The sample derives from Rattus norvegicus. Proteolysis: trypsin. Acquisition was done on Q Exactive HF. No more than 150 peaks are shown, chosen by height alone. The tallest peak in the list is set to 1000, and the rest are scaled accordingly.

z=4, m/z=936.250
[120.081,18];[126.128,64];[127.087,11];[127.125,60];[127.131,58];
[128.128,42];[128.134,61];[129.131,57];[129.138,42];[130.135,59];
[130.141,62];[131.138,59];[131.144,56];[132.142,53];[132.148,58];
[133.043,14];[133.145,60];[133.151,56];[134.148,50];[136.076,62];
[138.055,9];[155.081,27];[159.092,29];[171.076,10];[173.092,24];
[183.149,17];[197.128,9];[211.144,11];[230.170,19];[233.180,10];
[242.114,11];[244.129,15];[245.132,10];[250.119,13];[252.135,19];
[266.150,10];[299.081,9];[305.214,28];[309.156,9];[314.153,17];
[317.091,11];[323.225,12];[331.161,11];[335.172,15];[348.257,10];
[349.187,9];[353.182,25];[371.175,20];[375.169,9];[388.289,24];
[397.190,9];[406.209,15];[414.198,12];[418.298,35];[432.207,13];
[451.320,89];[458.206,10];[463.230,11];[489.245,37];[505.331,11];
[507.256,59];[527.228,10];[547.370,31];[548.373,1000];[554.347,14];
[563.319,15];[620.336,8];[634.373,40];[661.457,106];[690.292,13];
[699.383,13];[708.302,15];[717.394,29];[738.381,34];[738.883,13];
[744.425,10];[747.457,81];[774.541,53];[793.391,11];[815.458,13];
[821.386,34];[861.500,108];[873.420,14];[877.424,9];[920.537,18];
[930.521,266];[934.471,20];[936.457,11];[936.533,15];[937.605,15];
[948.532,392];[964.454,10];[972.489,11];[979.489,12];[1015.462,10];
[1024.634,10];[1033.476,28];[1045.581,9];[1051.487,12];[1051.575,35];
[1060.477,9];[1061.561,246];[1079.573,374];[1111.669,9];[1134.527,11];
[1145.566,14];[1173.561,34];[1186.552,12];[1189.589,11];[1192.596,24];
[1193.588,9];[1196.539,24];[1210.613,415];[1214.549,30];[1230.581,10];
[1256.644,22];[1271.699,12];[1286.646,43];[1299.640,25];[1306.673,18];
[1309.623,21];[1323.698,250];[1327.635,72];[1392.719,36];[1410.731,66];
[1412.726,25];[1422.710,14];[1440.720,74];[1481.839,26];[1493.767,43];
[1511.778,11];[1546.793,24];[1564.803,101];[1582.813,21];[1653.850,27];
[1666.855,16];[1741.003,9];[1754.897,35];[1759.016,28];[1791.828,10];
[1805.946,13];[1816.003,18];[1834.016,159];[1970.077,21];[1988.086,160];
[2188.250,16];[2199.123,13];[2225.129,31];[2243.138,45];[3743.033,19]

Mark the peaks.
126.13 is reporter, 127.09 is internal PG-CO, 127.13 is reporter, 127.13 is reporter, 128.13 is reporter, 128.13 is reporter, 129.13 is reporter, 129.14 is reporter, 130.14 is reporter, 130.14 is reporter, 131.14 is reporter, 131.14 is reporter, 132.14 is reporter, 132.15 is reporter, 133.04 is immonium C(cam), 133.15 is reporter, 133.15 is reporter, 134.15 is reporter, 136.08 is immonium Y, 155.08 is internal PG, 173.09 is internal TA, 183.15 is internal PI-CO, 211.14 is internal PI, 244.13 is internal TAA, 245.13 is internal ML, 252.14 is internal PGP, 305.21 is cleaved tag, 309.16 is internal GPPG, 331.16 is internal STAA, 349.19 is internal PGPP, 353.18 is internal TPGP, 371.18 is internal PIC(cam), 406.21 is internal PGPPG, 418.30 is b1, 451.32 is y1, 458.21 is internal PIC(cam)S, 505.33 is b2, 507.26 is internal PGPPGT, 548.37 is y2, 563.32 is internal PPGTPI, 634.37 is b3, 661.46 is y3, 708.30 is internal PIC(cam)SSY, 747.46 is b4, 774.54 is y4, 861.50 is b5, 920.54 is a6, 930.52 is b6-H2O, 948.53 is b6, 1024.63 is y6, 1051.58 is a7, 1061.56 is b7-H2O, 1079.57 is b7, 1111.67 is y7, 1192.60 is b8-H2O, 1210.61 is b8, 1271.70 is y8, 1306.67 is b9-NH3, 1323.70 is b9, 1392.72 is b10-H2O, 1410.73 is b10, 1481.84 is y10, 1493.77 is b11-H2O, 1511.78 is b11, 1564.80 is b12-H2O, 1582.81 is b12, 1653.85 is b13, 1754.90 is b14, 1816.00 is y14-H2O, 1834.02 is y14, 1970.08 is y16-H2O, 1988.09 is y16, 2243.14 is b20-H2O

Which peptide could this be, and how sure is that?
(tmtpro)-ISELNSMMLSTAATPGPPGTPIC(cam)SSYLIPK(tmtpro) - 99%